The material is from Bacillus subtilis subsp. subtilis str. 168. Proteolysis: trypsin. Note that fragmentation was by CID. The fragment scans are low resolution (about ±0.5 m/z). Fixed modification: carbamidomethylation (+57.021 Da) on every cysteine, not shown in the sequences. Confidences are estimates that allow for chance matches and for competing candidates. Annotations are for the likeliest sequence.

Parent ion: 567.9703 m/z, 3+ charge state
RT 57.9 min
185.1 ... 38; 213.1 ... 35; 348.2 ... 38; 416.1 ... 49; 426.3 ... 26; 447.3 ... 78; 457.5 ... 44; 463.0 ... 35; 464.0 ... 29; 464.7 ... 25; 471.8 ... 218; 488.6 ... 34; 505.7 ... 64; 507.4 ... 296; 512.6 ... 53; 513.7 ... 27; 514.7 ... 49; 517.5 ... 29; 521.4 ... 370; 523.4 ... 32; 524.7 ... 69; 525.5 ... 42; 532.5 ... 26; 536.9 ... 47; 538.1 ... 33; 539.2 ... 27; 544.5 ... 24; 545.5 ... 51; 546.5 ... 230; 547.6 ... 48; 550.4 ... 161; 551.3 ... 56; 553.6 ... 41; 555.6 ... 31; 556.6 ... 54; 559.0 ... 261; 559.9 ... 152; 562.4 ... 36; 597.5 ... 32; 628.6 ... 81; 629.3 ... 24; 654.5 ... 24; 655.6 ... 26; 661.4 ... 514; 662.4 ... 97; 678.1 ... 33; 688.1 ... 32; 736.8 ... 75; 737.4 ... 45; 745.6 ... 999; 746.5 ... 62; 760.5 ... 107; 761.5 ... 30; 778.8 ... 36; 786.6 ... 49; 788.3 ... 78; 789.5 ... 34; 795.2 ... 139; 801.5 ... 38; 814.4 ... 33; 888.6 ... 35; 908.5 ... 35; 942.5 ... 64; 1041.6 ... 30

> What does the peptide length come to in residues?
A total of 15 residues.

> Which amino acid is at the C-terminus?
Lysine [K].

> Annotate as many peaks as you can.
{"348.2": "y3 +SNK", "447.3": "y4 +V", "661.4": "y6 +VD", "760.5": "y7 +V", "888.6": "y8 +Q", "688.1": "y12 2+", "745.6": "y13 2+ +D", "795.2": "y14 2+ +V", "213.1": "b2 +IV", "597.5": "b5 +DRI", "654.5": "b6 +G", "814.4": "b7 +C", "942.5": "b8 +Q", "471.8": "b8 2+", "1041.6": "b9 +V", "521.4": "b9 2+", "628.6": "b11 2+ +VD", "678.1": "b12 2+ +V", "185.1": "a2", "662.4": "y6 isotope", "761.5": "y7 isotope"}

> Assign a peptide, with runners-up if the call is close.
IVDRIGCQVVDVSNK
Confidence in the match: 99%

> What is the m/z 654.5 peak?
At m/z 654.5: b6, corresponding to the first 6 residues (IVDRIG), charge 1+.